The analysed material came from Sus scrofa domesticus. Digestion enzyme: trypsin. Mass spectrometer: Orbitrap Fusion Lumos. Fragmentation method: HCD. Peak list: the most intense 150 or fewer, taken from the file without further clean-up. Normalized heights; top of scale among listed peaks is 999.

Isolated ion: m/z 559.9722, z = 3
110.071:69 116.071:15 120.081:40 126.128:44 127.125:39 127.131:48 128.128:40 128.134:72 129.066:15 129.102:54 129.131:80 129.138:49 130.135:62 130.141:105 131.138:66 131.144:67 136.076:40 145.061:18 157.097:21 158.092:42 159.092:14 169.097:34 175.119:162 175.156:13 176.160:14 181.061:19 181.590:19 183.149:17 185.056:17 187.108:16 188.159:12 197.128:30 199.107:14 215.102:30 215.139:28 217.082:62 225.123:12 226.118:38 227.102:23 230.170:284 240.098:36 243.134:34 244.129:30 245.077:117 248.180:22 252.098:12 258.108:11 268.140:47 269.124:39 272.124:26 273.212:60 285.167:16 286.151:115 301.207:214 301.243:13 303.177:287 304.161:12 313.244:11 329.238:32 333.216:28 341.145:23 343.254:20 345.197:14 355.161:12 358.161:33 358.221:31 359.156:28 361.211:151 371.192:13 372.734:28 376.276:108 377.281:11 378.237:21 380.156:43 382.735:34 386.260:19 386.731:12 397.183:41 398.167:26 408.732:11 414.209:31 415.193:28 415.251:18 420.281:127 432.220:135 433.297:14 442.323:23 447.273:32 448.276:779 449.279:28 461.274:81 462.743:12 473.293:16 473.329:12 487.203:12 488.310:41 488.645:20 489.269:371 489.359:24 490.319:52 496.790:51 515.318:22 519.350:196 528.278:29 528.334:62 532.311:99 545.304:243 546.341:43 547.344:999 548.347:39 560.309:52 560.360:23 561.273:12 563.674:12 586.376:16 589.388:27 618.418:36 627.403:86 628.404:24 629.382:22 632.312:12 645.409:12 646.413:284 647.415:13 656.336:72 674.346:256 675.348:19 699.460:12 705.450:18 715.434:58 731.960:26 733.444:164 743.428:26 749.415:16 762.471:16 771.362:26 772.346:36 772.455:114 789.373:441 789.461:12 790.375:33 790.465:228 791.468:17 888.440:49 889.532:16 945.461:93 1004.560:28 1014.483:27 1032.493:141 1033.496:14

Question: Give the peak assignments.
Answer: y1 at 175.119; y2 at 303.177; y3 at 432.220; y4 at 545.304; y5 at 674.346; y6 at 789.373; y7 at 888.440; y8 at 945.461; y9 at 1032.493; b1 at 301.207; b2 at 448.276; b3 at 547.344; b4 at 646.413; b5 at 733.444; b6 at 790.465; b7 at 889.532; b8 at 1004.560; y1-NH3 at 158.092; y2-H2O at 285.167; y2-NH3 at 286.151; y3-H2O at 414.209; y3-NH3 at 415.193; y4-NH3 at 528.278; y5-H2O at 656.336; y6-H2O at 771.362; y6-NH3 at 772.346; y9-H2O at 1014.483; b5-H2O at 715.434; b6-H2O at 772.455; a1 at 273.212; a2 at 420.281; a3 at 519.350; a4 at 618.418; a5 at 705.450; a6 at 762.471; internal GV-CO at 129.102; internal SG at 145.061; internal GV at 157.097; internal VS-H2O at 169.097; internal VS at 187.108; internal VD at 215.102; internal EL-CO at 215.139; internal DE-CO at 217.082; internal EL-H2O at 225.123; internal VSG-H2O at 226.118; internal EQ-H2O at 240.098; internal EL at 243.134; internal VSG at 244.129; internal DE at 245.077; internal EQ at 258.108; internal GVD at 272.124; internal DEL at 358.161; internal SGVD at 359.156; internal LEQ at 371.192; internal DELE at 487.203; imm F at 120.081; intact tag at 230.170; reporter at 126.128; reporter at 127.125; reporter at 127.131; reporter at 128.128; reporter at 128.134; reporter at 129.131; reporter at 129.138; reporter at 130.135; reporter at 130.141; reporter at 131.138; reporter at 131.144; b2 iso1 at 449.279; b3 iso1 at 548.347; b4 iso1 at 647.415; y5 iso1 at 675.348; y6 iso1 at 790.375; b6 iso1 at 791.468; y9 iso1 at 1033.496

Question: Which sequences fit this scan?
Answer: (tmt)-AFVVSGVDELEQR
Probability: 0.99

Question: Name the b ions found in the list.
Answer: b1, b2, b3, b4, b5, b6, b7 and b8.